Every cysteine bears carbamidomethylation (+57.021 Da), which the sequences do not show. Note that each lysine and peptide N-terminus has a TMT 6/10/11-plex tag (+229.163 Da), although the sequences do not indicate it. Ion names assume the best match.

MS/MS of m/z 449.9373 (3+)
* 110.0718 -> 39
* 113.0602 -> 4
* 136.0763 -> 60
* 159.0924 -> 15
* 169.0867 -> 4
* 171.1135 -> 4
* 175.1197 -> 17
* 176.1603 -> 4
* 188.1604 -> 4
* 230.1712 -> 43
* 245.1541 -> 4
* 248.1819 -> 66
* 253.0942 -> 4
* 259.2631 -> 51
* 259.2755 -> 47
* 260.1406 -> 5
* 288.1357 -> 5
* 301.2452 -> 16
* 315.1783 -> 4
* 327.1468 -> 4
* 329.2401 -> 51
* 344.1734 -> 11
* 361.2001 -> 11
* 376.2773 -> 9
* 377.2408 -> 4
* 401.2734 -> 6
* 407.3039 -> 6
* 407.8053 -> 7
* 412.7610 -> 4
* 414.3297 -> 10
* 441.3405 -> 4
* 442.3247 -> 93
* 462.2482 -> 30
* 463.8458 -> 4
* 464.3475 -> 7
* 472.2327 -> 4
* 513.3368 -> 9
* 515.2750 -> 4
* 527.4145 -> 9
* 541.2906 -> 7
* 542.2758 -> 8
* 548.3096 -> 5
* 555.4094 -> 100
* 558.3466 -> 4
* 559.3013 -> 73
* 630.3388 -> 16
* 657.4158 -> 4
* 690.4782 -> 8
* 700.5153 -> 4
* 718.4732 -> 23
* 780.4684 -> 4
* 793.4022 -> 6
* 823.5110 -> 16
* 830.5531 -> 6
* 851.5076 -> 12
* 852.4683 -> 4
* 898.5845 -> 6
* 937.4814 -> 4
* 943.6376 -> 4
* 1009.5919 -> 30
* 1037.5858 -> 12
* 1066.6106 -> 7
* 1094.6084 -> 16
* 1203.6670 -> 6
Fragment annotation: 136.08 Y immonium, 159.09 W immonium, 175.12 y1, 230.17 cleaved tag, 260.14 internal TW-CO, 288.14 internal TW, 301.25 a1, 329.24 b1, 344.17 y2-NH3, 361.20 y2, 414.33 a2, 442.32 b2, 462.25 y3, 527.41 a3, 541.29 y4-H2O, 542.28 y4-NH3, 555.41 b3, 559.30 y4, 630.34 y5, 690.48 a4, 718.47 b4, 793.40 y6
Candidate: VILYAPTWR
Probability correct: 99%
Chemical formula: C63[13C]4H103N14[15N]O14
Share of listed intensity explained: 58%
Cleavages seen: 8 of 8
Protein: Teichoic acid poly(glycerol phosphate) polymerase (tagF, P13485)
Location: 568-576
Species: Bacillus subtilis
Neutral mass: 1346.790 Da

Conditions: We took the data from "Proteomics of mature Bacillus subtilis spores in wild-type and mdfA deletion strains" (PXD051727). Source organism: Bacillus subtilis PY79. The sample: strain: PY79; material: mature spores; extract: high pH reversed-phase peptide fraction; fraction: 8. The digest was prepared with trypsin. Data were collected on Orbitrap Fusion.